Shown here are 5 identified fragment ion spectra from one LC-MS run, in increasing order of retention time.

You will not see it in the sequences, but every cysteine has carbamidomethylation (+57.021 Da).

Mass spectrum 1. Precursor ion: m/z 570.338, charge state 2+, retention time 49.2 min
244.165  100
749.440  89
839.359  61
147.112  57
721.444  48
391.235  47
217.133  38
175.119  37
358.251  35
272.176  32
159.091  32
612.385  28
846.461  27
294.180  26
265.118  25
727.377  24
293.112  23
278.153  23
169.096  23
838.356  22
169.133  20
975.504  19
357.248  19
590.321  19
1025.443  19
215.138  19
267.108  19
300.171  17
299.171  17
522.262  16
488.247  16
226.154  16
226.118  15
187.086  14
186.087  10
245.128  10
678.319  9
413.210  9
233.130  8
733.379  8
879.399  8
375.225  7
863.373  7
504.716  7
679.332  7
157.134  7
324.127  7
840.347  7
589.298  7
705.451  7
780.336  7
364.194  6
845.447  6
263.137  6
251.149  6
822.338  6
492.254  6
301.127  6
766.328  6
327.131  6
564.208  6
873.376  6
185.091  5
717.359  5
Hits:
1. RVVLSGHPFK: 90%
PTMs: none; Bond coverage: 4 of 9; Species: Homo sapiens
Fragment matches: {"147.11": "y(1)", "294.18": "y(2)", "375.23": "b(7) 2+", "391.24": "y(3)", "612.39": "b(6)", "721.44": "a(7)", "749.44": "b(7)"}

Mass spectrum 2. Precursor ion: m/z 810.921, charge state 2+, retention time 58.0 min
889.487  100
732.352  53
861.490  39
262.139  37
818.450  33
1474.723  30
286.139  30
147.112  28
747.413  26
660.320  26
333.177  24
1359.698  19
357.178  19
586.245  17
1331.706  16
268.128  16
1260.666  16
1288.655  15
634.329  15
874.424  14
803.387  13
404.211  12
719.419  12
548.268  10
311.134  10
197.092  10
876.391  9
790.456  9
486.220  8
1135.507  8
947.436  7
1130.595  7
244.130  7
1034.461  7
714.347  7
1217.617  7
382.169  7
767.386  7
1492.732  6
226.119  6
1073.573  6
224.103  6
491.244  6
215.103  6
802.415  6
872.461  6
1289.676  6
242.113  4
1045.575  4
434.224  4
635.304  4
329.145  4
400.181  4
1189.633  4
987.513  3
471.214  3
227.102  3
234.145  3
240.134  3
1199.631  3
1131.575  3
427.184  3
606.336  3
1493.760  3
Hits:
1. RSGVAYIAAPSGSAADK: 99%
PTMs: none; Bond coverage: 11 of 16; Species: Homo sapiens
Fragment matches: {"147.11": "y(1)", "224.10": "internal-PSG-H2O", "240.13": "internal-AAP", "242.11": "internal-PSG", "244.13": "y(2)-H2O", "262.14": "y(2)", "329.15": "internal-PSGS", "333.18": "y(3)", "400.18": "internal-PSGSA", "404.21": "y(4)", "491.24": "y(5)", "548.27": "y(6)", "606.34": "a(6)", "634.33": "b(6)", "635.30": "y(7)", "714.35": "y(8)-H2O", "719.42": "a(7)", "732.35": "y(8)", "747.41": "b(7)", "790.46": "a(8)", "803.39": "y(9)", "818.45": "b(8)", "861.49": "a(9)", "872.46": "b(9)-NH3", "874.42": "y(10)", "889.49": "b(9)", "987.51": "y(11)", "1045.58": "a(11)", "1073.57": "b(11)", "1130.60": "b(12)", "1189.63": "a(13)", "1217.62": "b(13)", "1260.67": "a(14)", "1288.66": "b(14)", "1331.71": "a(15)", "1359.70": "b(15)", "1474.72": "b(16)"}

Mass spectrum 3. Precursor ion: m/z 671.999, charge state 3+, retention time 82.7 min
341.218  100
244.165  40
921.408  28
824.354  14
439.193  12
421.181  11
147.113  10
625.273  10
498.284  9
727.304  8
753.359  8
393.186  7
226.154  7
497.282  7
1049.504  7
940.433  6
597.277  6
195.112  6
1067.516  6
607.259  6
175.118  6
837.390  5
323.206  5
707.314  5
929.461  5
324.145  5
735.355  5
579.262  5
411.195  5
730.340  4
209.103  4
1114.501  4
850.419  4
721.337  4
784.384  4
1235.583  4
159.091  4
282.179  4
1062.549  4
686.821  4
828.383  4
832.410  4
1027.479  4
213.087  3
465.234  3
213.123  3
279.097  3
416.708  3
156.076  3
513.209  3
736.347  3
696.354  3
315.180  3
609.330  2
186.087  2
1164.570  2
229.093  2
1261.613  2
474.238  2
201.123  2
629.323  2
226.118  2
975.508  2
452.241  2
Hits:
1. ETAHWKPPPWNDVDPPK: 99%
PTMs: none; Bond coverage: 10 of 16; Species: Homo sapiens
Fragment matches: {"147.11": "y(1)", "159.09": "Imm-W", "195.11": "internal-PP", "209.10": "internal-AH", "213.09": "b(2)-H2O", "226.15": "y(2)-H2O", "244.17": "y(2)", "315.18": "internal-WK", "323.21": "y(3)-H2O", "324.15": "internal-HW", "341.22": "y(3)", "411.20": "a(4)", "416.71": "b(7)-H2O 2+", "421.18": "b(4)-H2O", "439.19": "b(4)", "452.24": "internal-HWK", "465.23": "b(8)-H2O 2+", "474.24": "b(8) 2+", "513.21": "internal-PWND", "597.28": "a(5)", "607.26": "b(5)-H2O", "625.27": "b(5)", "707.31": "internal-PPPWND", "721.34": "b(12)-H2O 2+", "727.30": "internal-PWNDVD", "730.34": "b(12) 2+", "735.36": "b(6)-H2O", "736.35": "b(6)-NH3", "753.36": "b(6)", "784.38": "y(7)", "828.38": "b(14)-H2O 2+", "832.41": "b(7)-H2O", "837.39": "b(14) 2+", "850.42": "b(7)", "929.46": "b(8)-H2O", "1049.50": "y(9)-H2O", "1067.52": "y(9)", "1164.57": "y(10)", "1261.61": "y(11)"}

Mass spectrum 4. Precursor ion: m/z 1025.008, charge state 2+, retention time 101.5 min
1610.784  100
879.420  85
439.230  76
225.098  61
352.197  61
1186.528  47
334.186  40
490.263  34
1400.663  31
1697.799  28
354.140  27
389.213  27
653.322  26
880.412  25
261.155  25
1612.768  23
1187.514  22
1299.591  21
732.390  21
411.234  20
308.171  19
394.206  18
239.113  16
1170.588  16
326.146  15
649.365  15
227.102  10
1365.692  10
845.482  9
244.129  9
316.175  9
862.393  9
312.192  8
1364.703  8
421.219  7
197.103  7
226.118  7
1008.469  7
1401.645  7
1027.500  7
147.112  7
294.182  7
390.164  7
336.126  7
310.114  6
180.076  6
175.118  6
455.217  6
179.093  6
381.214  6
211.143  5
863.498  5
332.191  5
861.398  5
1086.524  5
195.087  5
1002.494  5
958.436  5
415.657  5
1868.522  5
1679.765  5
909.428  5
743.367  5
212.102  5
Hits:
1. ITHSPLTICFPEYTGANK: 99%
PTMs: only the fixed ones; Bond coverage: 12 of 17; Species: Homo sapiens
Fragment matches: {"147.11": "y(1)", "197.10": "internal-HS-CO", "211.14": "internal-PL", "225.10": "internal-HS", "227.10": "internal-PE", "239.11": "internal-TH", "244.13": "y(2)-NH3", "261.16": "y(2)", "294.18": "internal-PLT-H2O", "312.19": "internal-PLT", "326.15": "internal-THS", "332.19": "y(3)", "334.19": "b(3)-H2O", "352.20": "b(3)", "389.21": "y(4)", "390.16": "internal-PEY", "411.23": "a(4)", "421.22": "b(4)-H2O", "439.23": "b(4)", "490.26": "y(5)", "649.37": "b(6)", "653.32": "y(6)", "845.48": "b(8)-H2O", "861.40": "y(8)-H2O", "862.39": "y(8)-NH3", "863.50": "b(8)", "879.42": "y(8)", "909.43": "y(16)-NH3 2+", "1008.47": "y(9)-H2O", "1170.59": "b(10)", "1186.53": "y(10)", "1299.59": "y(11)", "1400.66": "y(12)", "1610.78": "y(14)", "1697.80": "y(15)"}

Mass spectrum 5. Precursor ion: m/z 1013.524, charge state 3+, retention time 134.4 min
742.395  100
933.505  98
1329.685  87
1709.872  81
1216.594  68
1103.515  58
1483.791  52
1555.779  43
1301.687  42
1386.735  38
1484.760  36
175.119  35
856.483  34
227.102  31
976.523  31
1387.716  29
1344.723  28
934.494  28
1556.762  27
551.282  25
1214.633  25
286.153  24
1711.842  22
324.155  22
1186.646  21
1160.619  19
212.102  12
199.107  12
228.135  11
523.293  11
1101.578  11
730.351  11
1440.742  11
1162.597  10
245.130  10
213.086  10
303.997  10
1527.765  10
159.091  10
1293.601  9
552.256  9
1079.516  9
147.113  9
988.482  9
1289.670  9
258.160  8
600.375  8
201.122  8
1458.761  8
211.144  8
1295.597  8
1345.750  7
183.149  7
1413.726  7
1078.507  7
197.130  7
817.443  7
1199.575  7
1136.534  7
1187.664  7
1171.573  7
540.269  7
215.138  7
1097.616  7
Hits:
1. DPVRDFPFELIPEPPEGGLPGPWALHR: 90%
PTMs: none; Bond coverage: 11 of 26; Species: Homo sapiens
Fragment matches: {"159.09": "Imm-W", "175.12": "y(1)", "183.15": "internal-IP-CO", "197.13": "internal-PV", "199.11": "internal-PE-CO", "211.14": "internal-IP", "213.09": "b(2)", "227.10": "internal-PE", "228.14": "internal-GGL", "245.13": "internal-FP", "324.16": "internal-PEP", "551.28": "internal-PPEGGL", "552.26": "b(9) 2+", "730.35": "b(6)", "742.40": "y(14) 2+", "933.51": "y(8)", "988.48": "b(18)-NH3 2+", "1103.52": "b(9)", "1160.62": "y(11)", "1199.58": "b(10)-NH3", "1216.59": "b(10)", "1289.67": "y(12)", "1301.69": "a(11)", "1329.69": "b(11)", "1386.74": "y(13)", "1413.73": "y(25) 2+", "1483.79": "y(14)", "1555.78": "b(13)", "1709.87": "y(16)"}

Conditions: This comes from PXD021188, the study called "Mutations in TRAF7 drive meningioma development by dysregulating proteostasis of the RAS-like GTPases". Taxonomy: Homo sapiens. Experimental condition: material: primary meningeal cells; extract: tryptic digest, total proteome. The digestion used trypsin. Instrument used: Q Exactive HF.